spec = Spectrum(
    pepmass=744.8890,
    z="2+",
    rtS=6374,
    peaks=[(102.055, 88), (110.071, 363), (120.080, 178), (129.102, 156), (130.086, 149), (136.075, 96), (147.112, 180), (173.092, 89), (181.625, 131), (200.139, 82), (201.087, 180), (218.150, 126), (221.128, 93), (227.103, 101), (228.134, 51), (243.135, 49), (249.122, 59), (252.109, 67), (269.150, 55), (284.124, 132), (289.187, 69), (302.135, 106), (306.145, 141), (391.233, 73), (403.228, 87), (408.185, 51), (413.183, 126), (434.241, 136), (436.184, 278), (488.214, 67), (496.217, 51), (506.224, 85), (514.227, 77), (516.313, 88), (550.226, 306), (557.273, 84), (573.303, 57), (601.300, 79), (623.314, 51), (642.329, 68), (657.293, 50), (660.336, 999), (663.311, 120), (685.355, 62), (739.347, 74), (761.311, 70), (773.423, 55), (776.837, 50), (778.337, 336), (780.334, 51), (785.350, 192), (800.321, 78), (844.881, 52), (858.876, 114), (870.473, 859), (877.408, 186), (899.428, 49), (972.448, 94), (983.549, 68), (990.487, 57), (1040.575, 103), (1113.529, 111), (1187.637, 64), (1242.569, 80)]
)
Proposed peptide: AETFGIPIPEWTK (confidence 0.99)
Modifications: none
Chemical formula: C71H105N15O20
Calculated mass: 1487.7660 Da
Explained intensity: 53%
Backbone bonds with an ion: 9 of 12
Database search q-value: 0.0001
Neutral mass: 1487.763 Da
Stretches of unproven order: A1-E2, P9-E10, W11-T12
Peak labels:
| m/z | ion |
|---|---|
| 147.112 | y1 |
| 434.241 | y3 |
| 660.336 | y5 |
| 773.423 | y6 |
| 870.473 | y7 |
| 983.549 | y8 |
| 1040.575 | y9 |
| 1187.637 | y10 |
| 201.087 | b2 |
| 302.135 | b3 |
| 506.224 | b5 |
| 129.102 | y1-18 |
| 130.086 | y1-17 |
| 642.329 | y5-18 |
| 284.124 | b3-18 |
| 488.214 | b5-18 |
| 601.300 | b6-18 |
| 173.092 | a2 |
| 221.128 | int. TF-28 |
| 227.103 | int. PE |
| 249.122 | int. TF |
| 306.145 | int. TFG |
| 413.183 | int. PEW |
| 514.227 | int. PEWT |
| 623.314 | int. PIPEW |
| 102.055 | immonium E |
| 120.080 | immonium F |

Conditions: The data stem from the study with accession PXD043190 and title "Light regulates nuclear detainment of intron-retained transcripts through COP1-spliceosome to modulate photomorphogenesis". Biological source: Arabidopsis thaliana. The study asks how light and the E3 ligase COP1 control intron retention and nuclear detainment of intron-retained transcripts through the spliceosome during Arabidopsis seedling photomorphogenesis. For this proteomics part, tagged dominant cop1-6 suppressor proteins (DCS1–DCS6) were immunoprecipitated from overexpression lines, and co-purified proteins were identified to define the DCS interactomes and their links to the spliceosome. The sample: genotype: DCS2 overexpression (YFP tag); treatment: immunoprecipitation bait DCS2 (YFP tag). Digested with trypsin. Acquisition details: instrument Orbitrap Fusion, fragmentation HCD.